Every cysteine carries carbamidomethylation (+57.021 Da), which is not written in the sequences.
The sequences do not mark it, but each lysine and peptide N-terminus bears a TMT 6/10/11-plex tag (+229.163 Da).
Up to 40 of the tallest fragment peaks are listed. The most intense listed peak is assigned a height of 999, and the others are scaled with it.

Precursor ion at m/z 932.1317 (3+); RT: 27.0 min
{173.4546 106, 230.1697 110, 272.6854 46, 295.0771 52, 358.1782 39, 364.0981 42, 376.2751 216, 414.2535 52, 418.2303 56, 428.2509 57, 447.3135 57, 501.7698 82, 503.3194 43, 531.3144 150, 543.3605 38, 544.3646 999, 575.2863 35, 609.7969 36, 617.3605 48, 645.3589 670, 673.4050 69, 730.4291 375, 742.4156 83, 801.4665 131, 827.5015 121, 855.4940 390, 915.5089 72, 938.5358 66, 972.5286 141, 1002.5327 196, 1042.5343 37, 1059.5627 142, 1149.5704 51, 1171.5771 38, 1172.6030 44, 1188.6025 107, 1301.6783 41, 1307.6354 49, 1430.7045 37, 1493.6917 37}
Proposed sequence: MGINPIM[Oxidation]M[Oxidation]SAGELESGNAGEPAK, 0.99
Elemental formula: C111[13C]8H198N28[15N]2O40S3
Monoisotopic mass: 2793.3753 Da
Intensity explained: 91%
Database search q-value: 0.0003
Peaks accounted for: 230.1697 whole tag | 272.6854 y3 2+ | 295.0771 internal-M[Oxidation]M[Oxidation] | 358.1782 internal-PIM[Oxidation] | 376.2751 y1 | 418.2303 b2 | 447.3135 y2 | 503.3194 a3 | 531.3144 b3 | 544.3646 y3 | 617.3605 a4 | 645.3589 b4 | 673.4050 y4 | 730.4291 y5 | 742.4156 b5 | 801.4665 y6 | 827.5015 a6 | 855.4940 b6 | 915.5089 y7 | 938.5358 b7-CH4SO | 972.5286 y8 | 1002.5327 b7 | 1042.5343 y9-NH3 | 1059.5627 y9 | 1149.5704 b8 | 1171.5771 y10-NH3 | 1172.6030 b9-CH4SO | 1188.6025 y10 | 1301.6783 y11 | 1307.6354 b10 | 1493.6917 b12

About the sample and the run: Organism of origin: Arabidopsis thaliana. Enzyme: trypsin. Fragmentation by HCD; spectra measured on Q Exactive.